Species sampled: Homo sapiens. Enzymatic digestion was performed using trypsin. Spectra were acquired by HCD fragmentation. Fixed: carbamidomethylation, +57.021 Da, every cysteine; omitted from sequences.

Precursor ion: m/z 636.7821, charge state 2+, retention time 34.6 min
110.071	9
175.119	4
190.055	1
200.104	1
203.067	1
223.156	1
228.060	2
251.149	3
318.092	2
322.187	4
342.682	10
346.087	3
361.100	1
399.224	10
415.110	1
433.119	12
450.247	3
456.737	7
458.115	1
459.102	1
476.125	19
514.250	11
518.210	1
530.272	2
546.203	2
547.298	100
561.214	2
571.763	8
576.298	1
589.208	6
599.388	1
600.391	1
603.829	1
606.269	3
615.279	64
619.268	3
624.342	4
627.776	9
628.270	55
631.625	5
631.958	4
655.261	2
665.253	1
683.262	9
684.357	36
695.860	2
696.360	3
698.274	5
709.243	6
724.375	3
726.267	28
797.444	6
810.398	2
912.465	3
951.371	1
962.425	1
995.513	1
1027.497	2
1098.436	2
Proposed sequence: (+43.01)-SDDDIHPQFR
P(correct): 99%
Modifications: carbamylation on the N-terminus
Chemical formula: C53H77N17O20
Calculated monoisotopic mass: 1271.5531 Da
Intensity explained: 71%
Bonds covered: 9 of 9
Peak assignments:
175.119,y1
322.187,y2
450.247,y3
547.298,y4
684.357,y5
342.682,y5++
797.444,y6
399.224,y6++
912.465,y7
456.737,y7++
1027.497,y8
514.250,y8++
571.763,y9++
361.100,b3
476.125,b4
589.208,b5
726.267,b6
951.371,b8
530.272,y4-NH3
228.060,b2-H2O
458.115,b4-H2O
561.214,a5
698.274,a6
627.776,parent-H2O++
628.270,parent-NH3++
223.156,internal-IH-CO
251.149,internal-IH
346.087,internal-DDD
110.071,imm H